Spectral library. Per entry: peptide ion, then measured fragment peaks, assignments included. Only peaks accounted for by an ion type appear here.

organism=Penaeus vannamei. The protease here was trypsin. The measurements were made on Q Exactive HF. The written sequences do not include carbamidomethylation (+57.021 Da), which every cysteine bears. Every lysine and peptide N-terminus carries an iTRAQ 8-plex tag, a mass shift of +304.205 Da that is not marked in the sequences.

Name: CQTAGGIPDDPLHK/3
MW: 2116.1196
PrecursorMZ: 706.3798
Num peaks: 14
110.072 67 immonium H
294.691 85 y2^2
328.113 33 internal PDD
399.760 39 y4^2
451.315 100 y1
457.276 22 y5^2
465.242 21 b1
563.314 43 y7^2
588.376 49 y2
593.306 19 b2
798.515 36 y4
879.428 70 b6
992.514 44 b7
1125.622 24 y7
Match confidence: very high, 99%

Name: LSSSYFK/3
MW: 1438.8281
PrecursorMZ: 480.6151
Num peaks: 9
136.075 90 immonium Y
305.208 21 intact tag
418.293 31 b1
451.314 100 y1
505.326 10 b2
574.346 11 b3-H2O
598.383 35 y2
661.379 28 b4-H2O
679.388 14 b4
Match confidence: very high, 99%

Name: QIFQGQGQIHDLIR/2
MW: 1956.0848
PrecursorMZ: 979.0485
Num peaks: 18
110.071 26 immonium H
175.118 38 y1
366.174 9 internal IHD
401.285 42 y3
405.275 11 a1
433.268 100 b1
546.352 27 b2
653.368 15 y5
693.415 9 b3
821.482 9 b4
951.533 9 y8
1136.610 22 y10
1264.661 8 y11
1411.728 18 y12
1524.810 15 y13
1525.818 20 y13 M+1
1652.867 17 b12-NH3
1653.868 19 b12-NH3 M+1
Match confidence: very high, 99%